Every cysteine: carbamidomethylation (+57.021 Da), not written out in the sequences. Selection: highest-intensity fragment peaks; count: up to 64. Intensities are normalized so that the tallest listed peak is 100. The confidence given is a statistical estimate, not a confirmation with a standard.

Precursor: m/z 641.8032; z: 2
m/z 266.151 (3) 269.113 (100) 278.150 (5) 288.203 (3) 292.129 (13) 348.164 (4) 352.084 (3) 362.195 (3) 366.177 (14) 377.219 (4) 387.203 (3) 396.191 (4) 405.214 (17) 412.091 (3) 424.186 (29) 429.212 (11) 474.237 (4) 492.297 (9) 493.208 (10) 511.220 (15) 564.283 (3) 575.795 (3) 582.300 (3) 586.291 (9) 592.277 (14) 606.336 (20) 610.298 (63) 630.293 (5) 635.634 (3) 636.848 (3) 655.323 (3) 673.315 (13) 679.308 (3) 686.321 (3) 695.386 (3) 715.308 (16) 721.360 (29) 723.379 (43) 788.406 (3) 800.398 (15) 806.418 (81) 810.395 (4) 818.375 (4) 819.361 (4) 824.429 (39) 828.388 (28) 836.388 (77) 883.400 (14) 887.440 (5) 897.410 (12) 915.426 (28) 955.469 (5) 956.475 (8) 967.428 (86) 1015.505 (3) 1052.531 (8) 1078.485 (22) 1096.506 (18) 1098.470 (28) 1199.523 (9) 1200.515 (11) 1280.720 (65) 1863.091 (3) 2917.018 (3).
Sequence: SVPYYSFGLSY 0.99
PTMs: none
Elemental formula: C63H83N11O18
Calculated mass: 1281.5918 Da
Error: +0.1 ppm
Explained intensity: 40%
Backbone bonds with an ion: 5 of 10
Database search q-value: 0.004
Species: Nematostella vectensis
Observed mass: 1281.592 Da
Specificity: one end was not made by the enzyme
Residues whose order the peaks leave open: S1-V2, P3-Y4, F7-L9, S10-Y11
What each peak is:
269.113 y2
586.291 y5
673.315 y6
836.388 y7
1096.506 y9
610.298 b5
655.323 y6-H2O
818.375 y7-H2O
1078.485 y9-H2O
266.151 b3-H2O
429.212 b4-H2O
592.277 b5-H2O
679.308 b6-H2O
883.400 b8-H2O
582.300 a5
292.129 int SFG
405.214 int SFGL
424.186 int PYY
511.220 int PYYS

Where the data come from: Taxon: Nematostella vectensis. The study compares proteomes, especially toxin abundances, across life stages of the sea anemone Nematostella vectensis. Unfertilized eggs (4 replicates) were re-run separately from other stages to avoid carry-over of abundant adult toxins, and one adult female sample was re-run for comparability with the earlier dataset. Peptides were generated by digestion with trypsin. The spectra were recorded on Q Exactive. The software merged each recognised isotope cluster into one peak at charge 1.